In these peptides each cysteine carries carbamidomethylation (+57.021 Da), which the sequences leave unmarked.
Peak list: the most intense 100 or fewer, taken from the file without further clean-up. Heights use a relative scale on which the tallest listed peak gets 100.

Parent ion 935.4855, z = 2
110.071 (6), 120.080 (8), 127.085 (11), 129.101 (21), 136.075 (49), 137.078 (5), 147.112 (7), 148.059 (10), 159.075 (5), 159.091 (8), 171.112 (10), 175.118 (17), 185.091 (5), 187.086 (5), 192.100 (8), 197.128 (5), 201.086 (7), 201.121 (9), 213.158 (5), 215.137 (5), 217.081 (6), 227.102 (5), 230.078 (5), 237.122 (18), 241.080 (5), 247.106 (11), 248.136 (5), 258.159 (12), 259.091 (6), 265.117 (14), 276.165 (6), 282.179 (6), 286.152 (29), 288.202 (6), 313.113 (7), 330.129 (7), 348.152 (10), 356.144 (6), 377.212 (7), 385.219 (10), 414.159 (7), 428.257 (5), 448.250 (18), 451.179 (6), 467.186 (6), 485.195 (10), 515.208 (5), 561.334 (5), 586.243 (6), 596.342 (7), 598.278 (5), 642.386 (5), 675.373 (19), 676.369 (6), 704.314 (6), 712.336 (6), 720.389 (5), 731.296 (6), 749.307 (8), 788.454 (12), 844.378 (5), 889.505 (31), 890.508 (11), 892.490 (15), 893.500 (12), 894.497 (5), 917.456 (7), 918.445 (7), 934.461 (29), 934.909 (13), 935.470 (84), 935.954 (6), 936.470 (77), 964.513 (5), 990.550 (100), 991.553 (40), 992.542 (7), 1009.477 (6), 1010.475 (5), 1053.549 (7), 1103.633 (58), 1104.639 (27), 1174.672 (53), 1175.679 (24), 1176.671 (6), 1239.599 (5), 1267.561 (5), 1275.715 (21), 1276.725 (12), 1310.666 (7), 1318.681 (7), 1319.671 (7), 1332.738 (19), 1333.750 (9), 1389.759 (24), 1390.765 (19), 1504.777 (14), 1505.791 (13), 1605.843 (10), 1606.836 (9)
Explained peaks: 175.118 [y1 +R] | 276.165 [y2 +T] | 377.212 [y3 +T] | 448.250 [y4 +A] | 561.334 [y5 +I] | 675.373 [y6 +N] | 788.454 [y7 +L] | 889.505 [y8 +T] | 990.550 [y9 +T] | 1103.633 [y10 +I] | 1174.672 [y11 +A] | 1275.715 [y12 +T] | 1332.738 [y13 +G] | 1389.759 [y14 +G] | 1504.777 [y15 +D] | 1605.843 [y16 +T] | 265.117 [b2 +YT] | 247.106 [b2-H2O] | 348.152 [b3-H2O] | 749.307 [b8-H2O] | 237.122 [a2] | 935.470 [precursor++] | 159.075 [int(GT)] | 197.128 [int(IT-H2O)] | 215.137 [int(IT)] | 217.081 [int(TD)] | 136.075 [imm(Y)] | 137.078 [imm(Y) 13C] | 890.508 [y8 13C] | 991.553 [y9 13C] | 1104.639 [y10 13C] | 1175.679 [y11 13C] | 1276.725 [y12 13C] | 1333.750 [y13 13C] | 1390.765 [y14 13C] | 1505.791 [y15 13C] | 1606.836 [y16 13C]
Peptide: YTTDGGTAITTLNIATTR
Certainty: high, 99%
Modified residues: none
Mass error: +4.5 ppm
Bonds covered: 16 of 17
Observed mass: 1868.956 Da
Residues whose order the peaks leave open: Y1-T2

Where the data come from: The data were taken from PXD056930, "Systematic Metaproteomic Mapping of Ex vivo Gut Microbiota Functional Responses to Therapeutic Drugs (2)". The sample: organism: human gut metagenome; material: feces (ex vivo cultured gut microbiota). Protease for the digest: trypsin. Spectra were recorded on Orbitrap Exploris 480 using HCD fragmentation.